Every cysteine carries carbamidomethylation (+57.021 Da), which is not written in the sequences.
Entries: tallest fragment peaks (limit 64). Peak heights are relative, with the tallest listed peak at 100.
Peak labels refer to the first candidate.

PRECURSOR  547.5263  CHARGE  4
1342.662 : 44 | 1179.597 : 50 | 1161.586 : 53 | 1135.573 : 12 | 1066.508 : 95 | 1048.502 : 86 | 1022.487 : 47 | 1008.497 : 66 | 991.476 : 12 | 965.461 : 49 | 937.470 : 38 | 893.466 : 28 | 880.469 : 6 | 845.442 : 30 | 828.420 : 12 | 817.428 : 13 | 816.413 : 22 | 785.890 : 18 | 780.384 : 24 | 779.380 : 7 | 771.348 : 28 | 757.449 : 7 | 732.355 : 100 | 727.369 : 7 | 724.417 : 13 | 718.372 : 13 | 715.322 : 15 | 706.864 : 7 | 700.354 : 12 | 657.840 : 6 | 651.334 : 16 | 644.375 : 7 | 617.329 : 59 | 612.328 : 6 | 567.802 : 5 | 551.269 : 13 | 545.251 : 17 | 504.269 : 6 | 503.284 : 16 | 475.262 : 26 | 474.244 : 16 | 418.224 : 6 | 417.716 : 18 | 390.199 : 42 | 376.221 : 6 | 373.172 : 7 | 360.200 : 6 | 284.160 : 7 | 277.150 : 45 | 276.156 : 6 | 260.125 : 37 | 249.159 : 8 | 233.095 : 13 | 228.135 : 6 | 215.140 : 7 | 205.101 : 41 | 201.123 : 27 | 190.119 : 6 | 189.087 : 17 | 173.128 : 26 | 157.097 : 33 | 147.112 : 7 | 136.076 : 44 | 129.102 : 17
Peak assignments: y1 at 147.112, y2 at 276.156, y3 at 390.199, y4 at 503.284, y5 at 617.329, y6 at 732.355, y7 at 845.442, y8 at 1008.497, b2 at 233.095, b8 at 965.461, b9 at 1066.508, b10 at 1179.597, b11 at 1342.662, b13²⁺ at 785.890, y1-H2O at 129.102, y3-NH3 at 373.172, y6-NH3 at 715.322, y7-NH3 at 828.420, y8-NH3 at 991.476, b9-H2O at 1048.502, b10-H2O at 1161.586, a2 at 205.101, a8 at 937.470, internal TI at 215.140, internal NL at 228.135, imm. Y at 136.076
Peptide candidates:
* TMDIRPNHTIYIN[Deamidated]NLNEK - 0.85
* TMDIRPNHTIYINN[Deamidated]LNEK - 0.15
Formula: C94H151N27O31S; Error: -1.3 ppm; Intensity explained: 61%; Bond coverage: 11 of 17; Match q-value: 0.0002

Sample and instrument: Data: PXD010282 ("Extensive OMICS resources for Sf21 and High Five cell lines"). The study's record names Spodoptera frugiperda and Trichoplusia ni. The sample: strain: High Five; material: cells; extract: tryptic peptides, high pH reversed-phase prefractionated; method: MaxQuant Andromeda peak list, HCD FTMS. Digestion: trypsin. The software merged each recognised isotope cluster into one peak at charge 1.